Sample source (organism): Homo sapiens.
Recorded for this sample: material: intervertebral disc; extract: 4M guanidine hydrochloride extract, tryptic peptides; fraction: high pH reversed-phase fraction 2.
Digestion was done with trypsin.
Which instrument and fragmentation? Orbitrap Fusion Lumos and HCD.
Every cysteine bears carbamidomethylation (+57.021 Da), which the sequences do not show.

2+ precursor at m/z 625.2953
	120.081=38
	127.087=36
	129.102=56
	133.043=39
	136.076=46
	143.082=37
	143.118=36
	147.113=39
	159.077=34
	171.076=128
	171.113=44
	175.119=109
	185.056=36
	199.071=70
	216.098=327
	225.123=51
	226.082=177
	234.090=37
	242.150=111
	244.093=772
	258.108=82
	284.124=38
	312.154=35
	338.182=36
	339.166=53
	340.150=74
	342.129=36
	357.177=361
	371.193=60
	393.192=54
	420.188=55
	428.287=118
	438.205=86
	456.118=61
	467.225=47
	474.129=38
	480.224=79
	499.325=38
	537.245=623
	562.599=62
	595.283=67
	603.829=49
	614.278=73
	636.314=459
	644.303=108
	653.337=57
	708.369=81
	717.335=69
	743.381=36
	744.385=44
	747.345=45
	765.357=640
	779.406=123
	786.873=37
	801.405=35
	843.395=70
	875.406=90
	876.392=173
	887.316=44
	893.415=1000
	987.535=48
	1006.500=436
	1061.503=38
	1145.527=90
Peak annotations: 175.119 = y1 +R, 393.192 = y3 +SM, 480.224 = y4 +S, 537.245 = y5 +G, 636.314 = y6 +V, 765.357 = y7 +E, 893.415 = y8 +Q, 1006.500 = y9 +I, 244.093 = b2 +NE, 357.177 = b3 +I, 614.278 = b5 +QE, 747.345 = y7-H2O, 875.406 = y8-H2O, 876.392 = y8-NH3, 438.205 = y8-H2O++, 226.082 = b2-H2O, 339.166 = b3-H2O, 340.150 = b3-NH3, 467.225 = b4-H2O, 216.098 = a2, 242.150 = int(IQ), 258.108 = int(QE), 371.193 = int(EIQ)
Matches:
1. NEIQEVGSSMR | 99%
Monoisotopic mass: 1248.5769 Da | Bond coverage: 8 of 10 | Protein match: Fibromodulin (FMOD, Q06828)